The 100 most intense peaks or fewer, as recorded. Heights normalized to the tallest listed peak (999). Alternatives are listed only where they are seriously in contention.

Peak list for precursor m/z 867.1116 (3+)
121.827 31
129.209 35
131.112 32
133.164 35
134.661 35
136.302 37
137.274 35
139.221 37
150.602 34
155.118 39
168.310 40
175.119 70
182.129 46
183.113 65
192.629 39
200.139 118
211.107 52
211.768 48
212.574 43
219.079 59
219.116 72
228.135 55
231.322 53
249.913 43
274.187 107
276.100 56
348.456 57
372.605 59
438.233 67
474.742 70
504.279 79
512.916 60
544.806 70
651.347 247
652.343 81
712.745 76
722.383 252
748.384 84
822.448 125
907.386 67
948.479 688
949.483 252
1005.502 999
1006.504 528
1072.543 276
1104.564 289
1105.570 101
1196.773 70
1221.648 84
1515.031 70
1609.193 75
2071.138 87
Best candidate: QVLDPRDPVSIGAM(ox)VGPEAFTEVR
Estimated confidence: very likely
PTMs: oxidation on M14; Molecular formula: C113H183N31O37S; Calculated mass: 2598.3112 Da; Intensity explained: 73%; Bonds covered: 10 of 23; Species: Candidatus Thiodictyon; Measured neutral mass: 2598.313 Da; Stretches of unproven order: Q1-V2, L3-D4, P5-M14, P17-E18, T21-E22
Peaks accounted for: 175.119 is y1; 200.139 is a2; 211.107 is b2-NH3; 219.079 is internal AM(ox); 228.135 is b2; 274.187 is y2; 276.100 is internal GAM(ox); 438.233 is b4-H2O; 474.742 is y8++; 504.279 is y4; 651.347 is y5; 652.343 is internal PRDPVS; 722.383 is y6; 748.384 is b14++; 948.479 is y8; 949.483 is y8 isotope; 1005.502 is y9; 1006.504 is y9 isotope; 1072.543 is y20++; 1104.564 is y10; 1105.570 is y10 isotope

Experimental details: Organism(s): Candidatus Thiodictyon syntrophicum str. Cad16. The sample: strain: Cad16T; genome: GCA_002813775.1; material: cells from in situ dialysis bag culture; medium: autotrophic Pfennig's medium II; setting: Lake Cadagno chemocline, in situ. For digestion, trypsin was used. Instrument: Q Exactive; fragmentation: HCD.